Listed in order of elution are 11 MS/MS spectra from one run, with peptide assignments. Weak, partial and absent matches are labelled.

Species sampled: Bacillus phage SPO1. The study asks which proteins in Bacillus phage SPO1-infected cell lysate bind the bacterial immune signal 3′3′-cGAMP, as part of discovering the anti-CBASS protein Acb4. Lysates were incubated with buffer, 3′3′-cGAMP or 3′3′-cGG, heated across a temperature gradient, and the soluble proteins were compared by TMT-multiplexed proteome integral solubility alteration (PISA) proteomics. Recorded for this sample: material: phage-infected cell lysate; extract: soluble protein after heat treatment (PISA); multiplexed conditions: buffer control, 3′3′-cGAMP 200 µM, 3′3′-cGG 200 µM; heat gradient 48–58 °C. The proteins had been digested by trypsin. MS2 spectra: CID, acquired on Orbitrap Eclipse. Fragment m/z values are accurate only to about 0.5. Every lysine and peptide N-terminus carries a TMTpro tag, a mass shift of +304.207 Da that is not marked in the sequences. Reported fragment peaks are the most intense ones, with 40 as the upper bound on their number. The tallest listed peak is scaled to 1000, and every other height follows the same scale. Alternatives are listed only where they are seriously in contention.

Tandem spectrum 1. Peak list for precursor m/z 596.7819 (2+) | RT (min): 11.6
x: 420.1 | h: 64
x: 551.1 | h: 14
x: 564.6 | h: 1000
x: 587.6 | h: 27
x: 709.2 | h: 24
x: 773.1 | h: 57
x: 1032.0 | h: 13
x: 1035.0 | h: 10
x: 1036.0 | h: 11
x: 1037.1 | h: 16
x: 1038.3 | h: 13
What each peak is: 773.1 y7, 420.1 b1 +D, 587.6 precursor-18^2
Call: DYGM[Oxidation]GSSR
Confidence: 0.60
Precursor neutral mass: 1191.549 Da

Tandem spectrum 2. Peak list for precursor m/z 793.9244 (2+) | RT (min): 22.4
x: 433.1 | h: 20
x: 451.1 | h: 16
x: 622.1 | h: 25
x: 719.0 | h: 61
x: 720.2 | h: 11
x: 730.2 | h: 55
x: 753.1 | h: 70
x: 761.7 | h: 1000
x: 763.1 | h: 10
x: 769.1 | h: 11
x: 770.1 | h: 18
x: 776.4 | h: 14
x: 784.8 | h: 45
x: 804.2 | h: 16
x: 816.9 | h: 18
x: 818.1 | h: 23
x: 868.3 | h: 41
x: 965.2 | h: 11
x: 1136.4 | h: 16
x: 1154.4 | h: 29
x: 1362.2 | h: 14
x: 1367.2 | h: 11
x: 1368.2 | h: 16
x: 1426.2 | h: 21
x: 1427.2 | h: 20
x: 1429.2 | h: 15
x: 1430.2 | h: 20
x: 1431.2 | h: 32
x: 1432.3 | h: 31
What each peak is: 451.1 y1 +K, 622.1 y3 +GN, 868.3 y5 +VM[Oxidation], 1154.4 y8 +GND, 818.1 b5, 784.8 precursor-18^2
Call: QGNDVM[Oxidation]GNK
Confidence: 0.90
PTMs: oxidation on M6; Precursor neutral mass: 1585.834 Da; Residues the ladder does not order: G2-D4, G7-N8

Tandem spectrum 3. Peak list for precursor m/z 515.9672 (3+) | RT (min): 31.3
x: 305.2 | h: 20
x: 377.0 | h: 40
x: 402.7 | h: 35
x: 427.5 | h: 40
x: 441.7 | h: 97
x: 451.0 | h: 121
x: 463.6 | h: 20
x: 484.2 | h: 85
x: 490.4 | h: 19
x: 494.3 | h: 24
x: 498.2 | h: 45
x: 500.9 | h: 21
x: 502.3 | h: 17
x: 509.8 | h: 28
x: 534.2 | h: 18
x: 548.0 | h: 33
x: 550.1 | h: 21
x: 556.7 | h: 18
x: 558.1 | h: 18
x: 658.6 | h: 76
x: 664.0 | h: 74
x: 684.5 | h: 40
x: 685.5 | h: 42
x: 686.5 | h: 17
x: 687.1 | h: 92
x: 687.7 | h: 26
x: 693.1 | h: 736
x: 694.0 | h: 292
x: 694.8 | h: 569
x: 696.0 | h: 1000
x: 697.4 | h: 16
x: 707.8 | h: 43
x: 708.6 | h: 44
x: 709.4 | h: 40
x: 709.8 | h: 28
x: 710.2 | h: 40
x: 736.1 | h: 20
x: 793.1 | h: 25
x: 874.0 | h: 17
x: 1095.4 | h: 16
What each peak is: 451.0 y1 +K, 550.1 y2 +V, 664.0 y3 +N, 793.1 y4 +E, 377.0 b3^2 +RYE, 441.7 b4^2 +E, 1095.4 b6 +NV, 548.0 b6^2, 736.1 b3-17, 509.8 precursor-18^3
Call: RYEENVK
Confidence: 0.90
PTMs: only the fixed ones; Precursor neutral mass: 1544.880 Da; Residues the ladder does not order: R1-E3

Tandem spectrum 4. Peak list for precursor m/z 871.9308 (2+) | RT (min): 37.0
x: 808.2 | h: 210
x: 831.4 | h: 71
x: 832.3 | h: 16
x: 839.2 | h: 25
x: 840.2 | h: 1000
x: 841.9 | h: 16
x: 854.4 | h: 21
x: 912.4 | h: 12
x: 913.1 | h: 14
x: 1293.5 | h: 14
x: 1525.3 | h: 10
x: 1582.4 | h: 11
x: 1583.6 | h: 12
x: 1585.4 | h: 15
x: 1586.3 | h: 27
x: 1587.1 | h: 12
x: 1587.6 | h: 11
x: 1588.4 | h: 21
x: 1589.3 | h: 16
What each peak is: 831.4 b4, 832.3 b4 13C
Call: M[Oxidation]TYDEAM[Oxidation]NK
Confidence: 0.60
Precursor neutral mass: 1741.847 Da

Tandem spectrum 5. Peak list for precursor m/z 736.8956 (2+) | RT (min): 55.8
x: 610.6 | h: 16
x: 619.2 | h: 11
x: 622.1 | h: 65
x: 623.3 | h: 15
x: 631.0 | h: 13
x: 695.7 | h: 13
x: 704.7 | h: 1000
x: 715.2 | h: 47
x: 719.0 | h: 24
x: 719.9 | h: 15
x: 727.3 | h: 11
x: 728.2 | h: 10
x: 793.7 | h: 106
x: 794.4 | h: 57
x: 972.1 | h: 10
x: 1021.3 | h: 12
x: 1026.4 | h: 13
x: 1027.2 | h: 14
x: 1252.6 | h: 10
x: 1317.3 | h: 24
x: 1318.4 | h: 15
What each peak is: 622.1 y5
Call: M[Oxidation]TGQLVQYGR
Confidence: 0.90
PTMs: oxidation on M1; Precursor neutral mass: 1471.777 Da; Residues the ladder does not order: M1-L5, V6-R10

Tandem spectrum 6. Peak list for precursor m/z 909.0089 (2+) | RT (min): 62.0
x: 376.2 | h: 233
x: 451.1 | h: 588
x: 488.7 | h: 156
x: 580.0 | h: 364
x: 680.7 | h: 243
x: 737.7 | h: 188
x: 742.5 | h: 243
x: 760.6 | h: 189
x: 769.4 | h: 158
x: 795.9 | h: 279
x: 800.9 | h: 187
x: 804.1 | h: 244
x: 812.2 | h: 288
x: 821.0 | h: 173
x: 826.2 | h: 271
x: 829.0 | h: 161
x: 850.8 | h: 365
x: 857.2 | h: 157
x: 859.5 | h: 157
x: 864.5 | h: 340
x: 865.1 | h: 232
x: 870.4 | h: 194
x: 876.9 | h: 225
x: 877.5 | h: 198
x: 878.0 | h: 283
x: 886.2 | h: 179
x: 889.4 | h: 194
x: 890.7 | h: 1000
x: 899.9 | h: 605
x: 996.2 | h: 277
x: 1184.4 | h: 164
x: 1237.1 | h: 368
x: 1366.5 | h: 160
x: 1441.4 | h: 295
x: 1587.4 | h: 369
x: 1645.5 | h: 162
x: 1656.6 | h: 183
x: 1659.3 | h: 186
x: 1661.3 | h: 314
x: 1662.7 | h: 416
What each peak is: 451.1 y1 +K, 580.0 y2 +E, 996.2 y6, 1184.4 y8 +TS, 1441.4 y11 +GTV, 376.2 b1 +A, 821.0 b6, 1366.5 b11 or y10-18, 899.9 precursor-18^2
Call: AGTVTSSTVEEK
Confidence: 0.90
PTMs: only the fixed ones; Precursor neutral mass: 1816.003 Da; Residues the ladder does not order: G2-V4, T5-S6, S7-E10

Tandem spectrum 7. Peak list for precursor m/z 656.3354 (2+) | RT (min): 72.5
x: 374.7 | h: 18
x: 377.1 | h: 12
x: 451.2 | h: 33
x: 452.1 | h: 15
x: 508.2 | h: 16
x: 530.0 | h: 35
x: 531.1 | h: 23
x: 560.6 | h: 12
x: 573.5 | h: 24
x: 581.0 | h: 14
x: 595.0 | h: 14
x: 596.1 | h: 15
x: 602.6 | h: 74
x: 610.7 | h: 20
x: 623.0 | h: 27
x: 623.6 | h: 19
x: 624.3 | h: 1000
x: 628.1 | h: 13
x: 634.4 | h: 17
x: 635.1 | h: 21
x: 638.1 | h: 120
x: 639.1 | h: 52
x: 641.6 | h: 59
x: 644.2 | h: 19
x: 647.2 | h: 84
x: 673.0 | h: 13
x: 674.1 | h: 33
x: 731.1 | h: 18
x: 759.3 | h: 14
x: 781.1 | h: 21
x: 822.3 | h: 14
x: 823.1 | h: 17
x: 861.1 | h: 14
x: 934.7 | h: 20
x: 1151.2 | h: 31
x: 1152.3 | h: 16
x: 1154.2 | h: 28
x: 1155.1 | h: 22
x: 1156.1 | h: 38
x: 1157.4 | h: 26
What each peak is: 781.1 b4, 635.1 b3-17, 624.3 a3, 647.2 precursor-18^2
Call: M[Oxidation]EAEIWGR
Confidence: 0.75
Precursor neutral mass: 1310.656 Da

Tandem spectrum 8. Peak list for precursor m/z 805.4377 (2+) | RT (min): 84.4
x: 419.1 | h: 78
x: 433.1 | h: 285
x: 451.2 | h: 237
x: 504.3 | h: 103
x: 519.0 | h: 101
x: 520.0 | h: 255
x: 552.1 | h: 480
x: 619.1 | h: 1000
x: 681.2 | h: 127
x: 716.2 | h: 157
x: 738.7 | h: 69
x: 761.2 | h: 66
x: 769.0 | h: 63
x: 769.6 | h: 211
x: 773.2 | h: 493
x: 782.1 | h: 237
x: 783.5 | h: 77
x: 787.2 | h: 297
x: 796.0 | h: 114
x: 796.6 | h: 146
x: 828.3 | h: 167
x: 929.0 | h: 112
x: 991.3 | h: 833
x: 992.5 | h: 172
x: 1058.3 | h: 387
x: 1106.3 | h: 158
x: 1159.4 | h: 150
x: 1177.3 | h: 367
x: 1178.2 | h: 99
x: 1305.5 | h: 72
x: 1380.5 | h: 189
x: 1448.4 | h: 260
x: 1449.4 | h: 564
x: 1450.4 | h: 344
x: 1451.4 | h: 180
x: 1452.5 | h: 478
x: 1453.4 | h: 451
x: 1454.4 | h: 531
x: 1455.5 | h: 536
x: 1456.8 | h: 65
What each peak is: 451.2 y1 +K, 552.1 y2 +T, 681.2 y3 +E, 828.3 y4 +F, 991.3 y5 +Y, 1106.3 y6 +D, 1177.3 y7 +A, 433.1 b1 +Q, 504.3 b2 +A, 619.1 b3 +D, 782.1 b4 +Y, 929.0 b5 +F, 1058.3 b6 +E, 1159.4 b7 +T, 796.0 precursor-18^2, 992.5 y5 13C, 1178.2 y7 13C
Call: QADYFETK
Confidence: 0.99
PTMs: only the fixed ones; Precursor neutral mass: 1608.861 Da; Residues the ladder does not order: none

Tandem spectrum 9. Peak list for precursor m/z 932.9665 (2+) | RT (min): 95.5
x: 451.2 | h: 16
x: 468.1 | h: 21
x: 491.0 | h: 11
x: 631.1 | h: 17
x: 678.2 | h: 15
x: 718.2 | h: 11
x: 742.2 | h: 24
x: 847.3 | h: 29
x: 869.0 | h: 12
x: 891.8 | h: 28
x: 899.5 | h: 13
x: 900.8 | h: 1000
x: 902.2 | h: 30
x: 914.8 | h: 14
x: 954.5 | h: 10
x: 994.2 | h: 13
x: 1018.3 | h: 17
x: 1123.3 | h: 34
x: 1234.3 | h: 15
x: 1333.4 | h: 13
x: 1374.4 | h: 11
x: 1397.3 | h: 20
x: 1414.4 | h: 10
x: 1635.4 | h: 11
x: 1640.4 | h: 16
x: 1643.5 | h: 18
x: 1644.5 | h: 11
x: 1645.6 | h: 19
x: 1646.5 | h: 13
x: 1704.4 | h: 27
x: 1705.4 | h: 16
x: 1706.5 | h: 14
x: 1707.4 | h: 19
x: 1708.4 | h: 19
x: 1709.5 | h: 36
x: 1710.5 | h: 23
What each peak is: 742.2 y4, 468.1 b1 +Y, 631.1 b2 +Y, 718.2 b3 +S, 847.3 b4 +E, 994.2 b5 +F, 1123.3 b6 +E, 1414.4 b9 +SGM[Oxidation]
Call: YYSEFESGM[Oxidation]K
Confidence: 0.90
PTMs: oxidation on M9; Precursor neutral mass: 1863.918 Da; Residues the ladder does not order: S7-M9

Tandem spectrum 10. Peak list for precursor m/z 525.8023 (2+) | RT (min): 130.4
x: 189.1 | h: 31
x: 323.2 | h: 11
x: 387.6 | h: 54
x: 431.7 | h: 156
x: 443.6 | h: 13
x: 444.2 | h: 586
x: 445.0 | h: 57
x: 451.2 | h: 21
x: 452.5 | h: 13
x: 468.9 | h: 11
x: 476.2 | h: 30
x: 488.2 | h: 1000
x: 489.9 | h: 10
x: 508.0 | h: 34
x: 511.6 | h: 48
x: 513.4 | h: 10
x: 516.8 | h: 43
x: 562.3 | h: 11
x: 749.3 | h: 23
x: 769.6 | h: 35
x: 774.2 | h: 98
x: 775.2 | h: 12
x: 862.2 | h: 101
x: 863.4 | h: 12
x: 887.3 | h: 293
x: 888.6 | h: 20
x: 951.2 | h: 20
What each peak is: 189.1 y2 +LG, 749.3 b4, 862.2 b5 +L, 516.8 precursor-18^2, 863.4 b5 13C
Call: SVEELLG
Confidence: 0.90
PTMs: only the fixed ones; Precursor neutral mass: 1049.590 Da; Residues the ladder does not order: S1-E4, L6-G7

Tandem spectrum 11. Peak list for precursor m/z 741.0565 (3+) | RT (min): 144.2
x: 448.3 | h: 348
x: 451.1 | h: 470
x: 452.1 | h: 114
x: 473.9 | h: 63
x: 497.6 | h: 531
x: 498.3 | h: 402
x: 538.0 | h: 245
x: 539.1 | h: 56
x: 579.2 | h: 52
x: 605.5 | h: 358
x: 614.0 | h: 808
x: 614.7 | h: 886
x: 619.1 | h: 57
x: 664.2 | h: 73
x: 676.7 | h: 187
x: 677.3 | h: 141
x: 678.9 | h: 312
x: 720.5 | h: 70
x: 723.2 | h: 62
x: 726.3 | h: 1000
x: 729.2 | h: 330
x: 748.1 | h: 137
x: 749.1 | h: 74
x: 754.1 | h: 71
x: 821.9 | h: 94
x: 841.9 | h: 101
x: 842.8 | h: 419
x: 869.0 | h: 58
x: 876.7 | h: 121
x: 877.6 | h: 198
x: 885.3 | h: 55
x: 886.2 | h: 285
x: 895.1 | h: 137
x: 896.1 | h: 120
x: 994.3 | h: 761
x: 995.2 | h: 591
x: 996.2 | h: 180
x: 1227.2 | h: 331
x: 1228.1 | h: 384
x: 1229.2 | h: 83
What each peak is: 451.1 y1 +K, 538.0 y2 +S, 754.1 y4 +DT, 869.0 y5 +D, 1227.2 y8 +PNF, 614.7 y8^2, 664.2 y9^2 +V, 619.1 b3 +NTV, 748.1 b4 +E, 895.1 b5 +F, 994.3 b6 +V, 676.7 b9^2 +PNF, 886.2 b13^2, 876.7 b13-18^2, 452.1 y1 13C, 539.1 y2 13C, 749.1 b4 13C, 995.2 b6 13C
Call: NTVEFVPNFDDTSK
Confidence: 0.99
PTMs: only the fixed ones; Precursor neutral mass: 2220.148 Da; Residues the ladder does not order: N1-V3, P7-F9, D11-T12